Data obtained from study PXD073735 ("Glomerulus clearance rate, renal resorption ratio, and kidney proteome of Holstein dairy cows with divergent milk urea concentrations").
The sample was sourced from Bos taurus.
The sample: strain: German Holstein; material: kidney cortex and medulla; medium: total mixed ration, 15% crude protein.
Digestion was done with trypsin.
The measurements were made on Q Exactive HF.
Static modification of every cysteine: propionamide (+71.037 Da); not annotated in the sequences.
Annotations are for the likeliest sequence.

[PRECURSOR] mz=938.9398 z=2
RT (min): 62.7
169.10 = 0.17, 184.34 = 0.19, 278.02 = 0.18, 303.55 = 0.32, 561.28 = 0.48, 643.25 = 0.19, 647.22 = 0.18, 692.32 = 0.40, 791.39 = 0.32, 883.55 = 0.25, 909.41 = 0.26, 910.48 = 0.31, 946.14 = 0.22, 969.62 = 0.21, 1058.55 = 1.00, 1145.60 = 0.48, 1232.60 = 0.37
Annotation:
PA internal: 169.10
y5: 561.28
y6: 692.32
y7: 791.39
y10: 1058.55
y11: 1145.60
y12: 1232.60
Shortlist:
  EEDASLSSPAVVMPTMGR [0.90]
Mods: none
Elemental formula: C77H129N21O29S2
Calculated mass: 1875.8706 Da
Mass error: -3.0 ppm
Intensity explained: 58%
Bonds covered: 6 of 17
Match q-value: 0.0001
Protein match: Methylmalonate-semialdehyde/malonate-semialdehyde dehydrogenase [acylating], mitochondrial (ALDH6A1, Q07536)
Order not shown by the fragments: E1-L6, P9-V11, P14-R18